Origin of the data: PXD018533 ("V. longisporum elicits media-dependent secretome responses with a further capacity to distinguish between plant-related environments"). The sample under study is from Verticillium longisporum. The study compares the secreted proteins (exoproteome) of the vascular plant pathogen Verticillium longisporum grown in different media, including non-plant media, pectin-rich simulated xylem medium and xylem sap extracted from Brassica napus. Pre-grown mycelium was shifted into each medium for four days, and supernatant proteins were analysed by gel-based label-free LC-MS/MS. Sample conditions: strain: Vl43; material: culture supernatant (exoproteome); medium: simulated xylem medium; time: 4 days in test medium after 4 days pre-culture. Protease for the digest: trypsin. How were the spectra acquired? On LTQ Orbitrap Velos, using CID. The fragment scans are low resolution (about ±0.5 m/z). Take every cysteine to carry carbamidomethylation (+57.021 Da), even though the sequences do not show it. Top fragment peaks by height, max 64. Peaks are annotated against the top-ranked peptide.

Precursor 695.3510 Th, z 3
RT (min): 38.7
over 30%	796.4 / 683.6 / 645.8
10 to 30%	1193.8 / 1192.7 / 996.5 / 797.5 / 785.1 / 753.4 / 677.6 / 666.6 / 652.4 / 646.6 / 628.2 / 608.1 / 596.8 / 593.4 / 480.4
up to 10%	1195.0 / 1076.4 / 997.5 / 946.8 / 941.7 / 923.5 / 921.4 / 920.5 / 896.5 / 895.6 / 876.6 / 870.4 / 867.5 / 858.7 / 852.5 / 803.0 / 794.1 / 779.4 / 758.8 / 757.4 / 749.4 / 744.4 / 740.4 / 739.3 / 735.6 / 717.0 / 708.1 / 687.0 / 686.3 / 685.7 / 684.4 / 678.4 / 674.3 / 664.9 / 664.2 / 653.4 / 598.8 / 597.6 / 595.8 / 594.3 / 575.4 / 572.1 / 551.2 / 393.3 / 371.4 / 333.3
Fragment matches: 333.3 y(3) +SAR; 480.4 y(4) +F; 551.2 y(5) +A; 652.4 y(6) +T; 753.4 y(7) +T; 996.5 y(9) +DQ; 608.1 y(11)^2+ +AM[+15.9949]; 757.4 b(7); 941.7 b(9) +LA; 666.6 b(12)^2+ +M[+15.9949]DQ; 717.0 b(13)^2+ +T; 803.0 b(15)^2+ +TA; 876.6 b(16)^2+ +F; 593.4 b(11)-H2O^2+; 708.1 b(13)-H2O^2+; 653.4 y(6) iso1; 997.5 y(9) iso1
Candidates, best first: {"ELGKDTLLAM[+15.9949]DQTTAFSAR": "50%", "ELGKDTILAM[+15.9949]DQTTAFSAR": "50%"}
The sequence fits with Ile and with Leu.